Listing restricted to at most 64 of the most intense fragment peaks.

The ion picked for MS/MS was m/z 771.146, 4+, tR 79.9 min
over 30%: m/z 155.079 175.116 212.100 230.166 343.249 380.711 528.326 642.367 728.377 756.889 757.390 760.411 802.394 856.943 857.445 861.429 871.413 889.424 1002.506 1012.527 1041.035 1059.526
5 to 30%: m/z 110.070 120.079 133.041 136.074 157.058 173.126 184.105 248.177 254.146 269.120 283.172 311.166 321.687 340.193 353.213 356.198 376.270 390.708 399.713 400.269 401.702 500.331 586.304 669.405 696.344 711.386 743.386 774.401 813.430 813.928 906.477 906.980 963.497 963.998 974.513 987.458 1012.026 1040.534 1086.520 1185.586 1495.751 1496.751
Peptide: (tmt)-IGQNC(cam)SIGPNVSLGPGVVVEDGVC(cam)IRR
How sure: 99%
Other possibilities: none close
Modifications: a TMT 6/10/11-plex tag on the N-terminus, carbamidomethylation on C5 and carbamidomethylation on C24 | Share of listed intensity explained: 81% | Bond coverage: 16 of 26 | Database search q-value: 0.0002 | Observed mass: 3080.555 Da | Residues whose order the peaks leave open: P15-D21, G22-R26
Peaks accounted for:
m/z 133.041: C(cam) immonium
m/z 155.079: int GP
m/z 175.116: y(1)+
m/z 184.105: int PN-CO
m/z 212.100: int PN
m/z 230.166: cleaved tag
m/z 254.146: int PGV
m/z 269.120: int GPN
m/z 311.166: int PNV
m/z 343.249: b(1)+
m/z 353.213: int PGVV
m/z 380.711: y(6)++
m/z 400.269: b(2)+
m/z 500.331: a(3)+
m/z 528.326: b(3)+
m/z 642.367: b(4)+
m/z 728.377: y(13)++
m/z 743.386: y(6)-NH3+
m/z 756.889: y(14)++
m/z 757.390: y(14)++ M+1
m/z 760.411: y(6)+
m/z 774.401: a(5)+
m/z 802.394: b(5)+
m/z 813.430: y(15)++
m/z 813.928: y(15)++ M+1
m/z 856.943: y(16)++
m/z 857.445: y(16)++ M+1
m/z 861.429: a(6)+
m/z 871.413: b(6)-H2O+
m/z 889.424: b(6)+
m/z 906.477: y(17)++
m/z 906.980: y(17)++ M+1
m/z 963.497: y(18)++
m/z 963.998: y(18)++ M+1
m/z 974.513: a(7)+
m/z 987.458: y(8)-NH3+
m/z 1002.506: b(7)+
m/z 1012.026: y(19)++
m/z 1040.534: y(20)++
m/z 1041.035: y(20)++ M+1
m/z 1059.526: b(8)+
m/z 1086.520: y(9)-NH3+
m/z 1185.586: y(10)-NH3+
m/z 1495.751: y(14)-NH3+
m/z 1496.751: y(14)-NH3+ M+1

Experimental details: In terms of species, the sample is from Mus musculus. Experimental condition: run type: fraction series; material: striatum; mixed conditions: vehicle + L-dopa and sitagliptin + L-dopa; fraction: fraction 05. Proteins were cut into peptides with trypsin. Mass spectrometer: Orbitrap Exploris 240. Fragmentation method: HCD.